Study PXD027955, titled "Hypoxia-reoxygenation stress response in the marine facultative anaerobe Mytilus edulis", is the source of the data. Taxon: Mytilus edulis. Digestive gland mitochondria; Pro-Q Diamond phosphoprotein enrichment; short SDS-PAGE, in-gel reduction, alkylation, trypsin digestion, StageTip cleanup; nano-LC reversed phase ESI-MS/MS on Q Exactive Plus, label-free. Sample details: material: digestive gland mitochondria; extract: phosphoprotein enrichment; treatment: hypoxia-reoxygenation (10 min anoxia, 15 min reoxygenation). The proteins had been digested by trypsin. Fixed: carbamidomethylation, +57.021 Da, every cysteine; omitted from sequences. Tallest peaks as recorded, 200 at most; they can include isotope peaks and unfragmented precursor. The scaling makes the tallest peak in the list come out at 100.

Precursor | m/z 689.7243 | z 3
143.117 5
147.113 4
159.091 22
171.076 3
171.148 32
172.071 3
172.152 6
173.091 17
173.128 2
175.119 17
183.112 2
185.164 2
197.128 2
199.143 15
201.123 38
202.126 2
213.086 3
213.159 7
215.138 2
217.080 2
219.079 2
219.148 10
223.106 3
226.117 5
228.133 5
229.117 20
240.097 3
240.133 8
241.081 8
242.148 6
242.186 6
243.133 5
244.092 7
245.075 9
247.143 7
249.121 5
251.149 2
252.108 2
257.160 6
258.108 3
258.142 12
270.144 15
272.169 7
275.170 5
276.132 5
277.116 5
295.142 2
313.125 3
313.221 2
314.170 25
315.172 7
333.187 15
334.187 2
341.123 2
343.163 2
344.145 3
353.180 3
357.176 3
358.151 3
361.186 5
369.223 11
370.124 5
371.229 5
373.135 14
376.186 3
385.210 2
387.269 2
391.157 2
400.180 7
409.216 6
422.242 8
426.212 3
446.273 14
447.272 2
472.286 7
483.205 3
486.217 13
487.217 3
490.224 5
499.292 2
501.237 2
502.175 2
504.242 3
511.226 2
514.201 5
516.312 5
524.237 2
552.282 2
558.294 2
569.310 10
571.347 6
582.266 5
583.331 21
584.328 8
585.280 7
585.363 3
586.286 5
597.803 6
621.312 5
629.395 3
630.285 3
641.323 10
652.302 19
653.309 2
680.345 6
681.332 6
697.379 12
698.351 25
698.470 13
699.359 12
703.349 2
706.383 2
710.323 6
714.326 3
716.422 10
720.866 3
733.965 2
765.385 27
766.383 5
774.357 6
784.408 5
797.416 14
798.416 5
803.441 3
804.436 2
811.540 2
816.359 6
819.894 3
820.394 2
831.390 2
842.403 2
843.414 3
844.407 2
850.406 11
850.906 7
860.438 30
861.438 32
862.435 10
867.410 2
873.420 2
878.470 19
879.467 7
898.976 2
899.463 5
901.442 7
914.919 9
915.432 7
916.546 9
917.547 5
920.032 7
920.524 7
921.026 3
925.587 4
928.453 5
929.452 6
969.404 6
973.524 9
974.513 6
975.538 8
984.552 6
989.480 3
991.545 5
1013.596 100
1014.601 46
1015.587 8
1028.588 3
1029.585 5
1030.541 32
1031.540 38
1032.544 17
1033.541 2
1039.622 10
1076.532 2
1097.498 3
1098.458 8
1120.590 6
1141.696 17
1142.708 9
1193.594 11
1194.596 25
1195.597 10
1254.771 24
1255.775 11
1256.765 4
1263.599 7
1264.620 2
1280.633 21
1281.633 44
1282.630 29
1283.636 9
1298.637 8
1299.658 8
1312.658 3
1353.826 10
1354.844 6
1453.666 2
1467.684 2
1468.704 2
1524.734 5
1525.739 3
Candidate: VEDEQLVLKPSLSIELVR (0.99)
Formula: C92H159N23O30
Error: -5.4 ppm
Explained intensity: 24%
Cleavages seen: 14 of 17
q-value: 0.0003
Protein's organism: Mytilus edulis
Measured neutral mass: 2066.151 Da
Residues the ladder does not order: E4-Q5, S11-L12, L16-V17
Assigned peaks:
y9: 1013.60
y9 M+1: 1014.60
a2: 201.12
y11: 1254.77
b2: 229.12
y10: 1141.70
y1: 175.12
internal DEQ: 373.14
internal DEQL: 486.22
y11 M+1: 1255.78
y6: 716.42
y12: 1353.83
y10 M+1: 1142.71
y8: 916.55
y17-18^2: 975.54
y16^2: 920.03
y2-17: 257.16
y17^2: 984.55
y10^2: 571.35
y8 M+1: 917.55
y4: 516.31
b3: 344.15
b6: 714.33
y5: 629.40
internal DEQL M+1: 487.22
internal EDEQ: 502.18
a2 M+1: 202.13
y13^2: 733.97
y3: 387.27
y4-17: 499.29
Looks chimeric with: VVDLNGWSYGIYNHISAR [z=3] - b2 199.14, b3 314.17, y3 333.19, y4 446.27, y5 583.33, y7 860.44, y8 973.52, y9 1030.54, y11 1280.63